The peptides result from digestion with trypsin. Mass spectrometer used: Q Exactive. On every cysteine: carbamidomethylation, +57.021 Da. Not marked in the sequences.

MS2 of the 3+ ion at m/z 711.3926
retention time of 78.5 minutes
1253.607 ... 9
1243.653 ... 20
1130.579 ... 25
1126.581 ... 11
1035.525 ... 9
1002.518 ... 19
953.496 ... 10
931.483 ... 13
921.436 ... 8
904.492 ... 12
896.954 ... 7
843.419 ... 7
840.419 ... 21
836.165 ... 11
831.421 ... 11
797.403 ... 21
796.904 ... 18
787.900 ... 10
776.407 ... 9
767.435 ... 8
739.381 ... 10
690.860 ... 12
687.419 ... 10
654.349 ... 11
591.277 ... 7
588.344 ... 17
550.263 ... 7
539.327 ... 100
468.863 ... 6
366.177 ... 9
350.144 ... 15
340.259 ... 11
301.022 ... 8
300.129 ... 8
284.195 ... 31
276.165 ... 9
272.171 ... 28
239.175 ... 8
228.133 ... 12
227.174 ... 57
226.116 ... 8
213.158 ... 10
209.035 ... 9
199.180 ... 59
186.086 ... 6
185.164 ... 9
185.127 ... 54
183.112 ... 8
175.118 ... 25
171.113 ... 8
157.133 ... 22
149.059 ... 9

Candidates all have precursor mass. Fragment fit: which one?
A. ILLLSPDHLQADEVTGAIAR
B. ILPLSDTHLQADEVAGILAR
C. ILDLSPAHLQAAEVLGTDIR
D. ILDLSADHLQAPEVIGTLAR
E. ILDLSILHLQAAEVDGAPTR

ILLLSPDHLQADEVTGAIAR, labeled A. Number of matched b and y ions: 14 for A, 3 for B, 3 for C, 3 for D and 5 for E.

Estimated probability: 0.99
Interpreted peaks: 175.118 = y1 | 588.344 = y6 | 687.419 = y7 | 931.483 = y9 | 1002.518 = y10 | 1130.579 = y11 | 1243.653 = y12 | 690.860 = y13^2+ | 796.904 = y15^2+ | 840.419 = y16^2+ | 896.954 = y17^2+ | 953.496 = y18^2+ | 227.174 = b2 | 340.259 = b3 | 739.381 = y14-H2O^2+ | 787.900 = y15-H2O^2+ | 831.421 = y16-H2O^2+ | 199.180 = a2 | 350.144 = internal PDH | 366.177 = internal DHL | 797.403 = y15^2+ isotope
Probable second peptide in the scan: LAVLANGQLSMMHIDPAVPR/3 at m/z 711.71, with 185.127 = b2 | 272.171 = y2 | 284.195 = b3 | 539.327 = y5 | 767.435 = b8 | 904.492 = y8 | 1253.607 = y11